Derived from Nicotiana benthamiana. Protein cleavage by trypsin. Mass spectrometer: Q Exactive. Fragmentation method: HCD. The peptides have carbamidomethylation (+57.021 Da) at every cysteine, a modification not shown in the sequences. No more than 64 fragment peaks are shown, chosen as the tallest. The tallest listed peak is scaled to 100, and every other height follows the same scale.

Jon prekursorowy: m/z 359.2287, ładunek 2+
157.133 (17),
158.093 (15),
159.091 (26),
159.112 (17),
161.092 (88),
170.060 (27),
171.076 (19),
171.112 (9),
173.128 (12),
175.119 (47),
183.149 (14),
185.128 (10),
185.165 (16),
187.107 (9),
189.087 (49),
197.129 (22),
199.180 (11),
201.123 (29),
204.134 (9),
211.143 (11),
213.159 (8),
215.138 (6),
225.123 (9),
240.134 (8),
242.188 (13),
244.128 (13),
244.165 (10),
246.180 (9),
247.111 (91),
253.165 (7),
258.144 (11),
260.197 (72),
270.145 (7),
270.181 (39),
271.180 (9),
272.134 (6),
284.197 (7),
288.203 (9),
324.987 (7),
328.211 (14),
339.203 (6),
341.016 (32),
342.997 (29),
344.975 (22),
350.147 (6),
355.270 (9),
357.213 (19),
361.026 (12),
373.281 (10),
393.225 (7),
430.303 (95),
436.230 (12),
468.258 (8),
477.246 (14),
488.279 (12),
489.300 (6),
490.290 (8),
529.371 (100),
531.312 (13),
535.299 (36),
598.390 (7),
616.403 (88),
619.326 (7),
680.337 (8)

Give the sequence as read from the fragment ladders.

The precursor, m/z 359.2287 with charge state 2+, has neutral mass 716.443 Da.

y-ion ladder, read starting at the C-terminus, from H2O plus a proton (19.018):
y2 260.197: +241.179 = perhaps K + L/I (order unknown)
y3 373.281: +113.084 = L/I
y4 430.303: +57.022 = G
y5 529.371: +99.068 = V
y6 616.403: +87.032 = S
The last y ion falls 101.05 short of MH+, which corresponds to T

What the steps support is TSVGL{241.179}; they leave the rest open. Any L could be I.

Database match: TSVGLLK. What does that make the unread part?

Gap 241.179 -> LK (241.179)
Its calculated mass is 716.443 Da, and the precursor gives 716.443.

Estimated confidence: 98%
Peak annotations: [(161.092, "a2"), (171.076, "b2-18"), (189.087, "b2"), (242.188, "y2-18"), (244.128, "int. SVG"), (260.197, "y2"), (270.145, "b3-18"), (270.181, "int. VGL"), (284.197, "int. GLL"), (355.270, "y3-18"), (357.213, "int. SVGL"), (373.281, "y3"), (430.303, "y4"), (529.371, "y5"), (598.390, "y6-18"), (616.403, "y6")]